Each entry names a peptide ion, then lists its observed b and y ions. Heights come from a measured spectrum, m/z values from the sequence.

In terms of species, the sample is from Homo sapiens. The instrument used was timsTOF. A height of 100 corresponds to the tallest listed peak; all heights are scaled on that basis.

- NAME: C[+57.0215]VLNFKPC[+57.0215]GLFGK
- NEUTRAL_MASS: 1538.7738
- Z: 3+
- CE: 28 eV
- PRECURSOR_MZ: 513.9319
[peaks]
232.6470 = 23 y4^2
260.1064 = 72 b2
351.2027 = 42 y3
373.1904 = 64 b3
389.6995 = 100 y7^2
453.7469 = 91 y8^2
521.3082 = 10 y5
527.2811 = 69 y9^2
584.3026 = 70 y10^2
595.2964 = 66 b10^2
634.3018 = 70 b5
640.8446 = 49 y11^2
681.3389 = 45 y6
690.3788 = 60 y12^2
778.3916 = 51 y7
906.4866 = 21 y8

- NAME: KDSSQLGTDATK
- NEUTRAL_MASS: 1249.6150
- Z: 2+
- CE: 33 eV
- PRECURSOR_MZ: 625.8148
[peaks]
418.1932 = 56 b4
434.2245 = 77 y4
535.2722 = 54 y5
592.2937 = 80 y6
659.3359 = 58 b6
705.3777 = 45 y7
716.3574 = 100 b7
833.4363 = 43 y8
920.4683 = 63 y9
932.4319 = 49 b9
1003.4691 = 66 b10
1007.5004 = 51 y10
1104.5167 = 39 b11
1122.5273 = 19 y11

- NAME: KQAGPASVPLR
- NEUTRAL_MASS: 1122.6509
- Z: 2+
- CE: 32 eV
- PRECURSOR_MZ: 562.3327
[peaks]
257.1608 = 28 b2
328.1979 = 45 b3
385.2194 = 26 b4
385.2558 = 27 y3
484.3242 = 21 y4
553.3093 = 40 b6
571.3562 = 8 y5
642.3933 = 19 y6
739.4097 = 27 b8
739.4461 = 36 y7
796.4676 = 93 y8
867.5047 = 100 y9
949.5466 = 33 b10
995.5632 = 25 y10

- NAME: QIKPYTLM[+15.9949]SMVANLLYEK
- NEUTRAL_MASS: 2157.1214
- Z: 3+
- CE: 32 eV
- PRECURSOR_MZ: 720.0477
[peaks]
439.2187 = 32 y3
539.7837 = 100 b9^2
552.3028 = 33 y4
605.3040 = 44 b10^2
654.8381 = 54 b11^2
657.8253 = 70 y11^2
665.3868 = 32 y5
731.4086 = 40 b6
779.4298 = 49 y6
803.9202 = 95 b14^2
844.4927 = 47 b7
850.4669 = 44 y7
949.5353 = 33 y8
991.5281 = 42 b8
1167.6078 = 32 y10

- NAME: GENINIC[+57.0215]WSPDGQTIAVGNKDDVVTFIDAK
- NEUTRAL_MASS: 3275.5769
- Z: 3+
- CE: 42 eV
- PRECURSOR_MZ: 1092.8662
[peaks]
414.1983 = 92 b4
446.2609 = 73 y4
528.2413 = 49 b5
641.3253 = 62 b6
694.3770 = 45 y6
801.3560 = 47 b7
996.0258 = 89 y19^2
1102.0657 = 100 y21^2
1145.5817 = 57 y22^2
1318.6367 = 74 y24^2
1432.2002 = 38 y26^2

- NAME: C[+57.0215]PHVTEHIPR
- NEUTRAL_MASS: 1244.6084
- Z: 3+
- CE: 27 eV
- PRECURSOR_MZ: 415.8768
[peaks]
258.0907 = 100 b2
272.1717 = 61 y2
395.1496 = 16 b3
494.7698 = 60 y8^2
522.3147 = 59 y4
543.2961 = 82 y9^2
752.4050 = 41 y6
851.4734 = 24 y7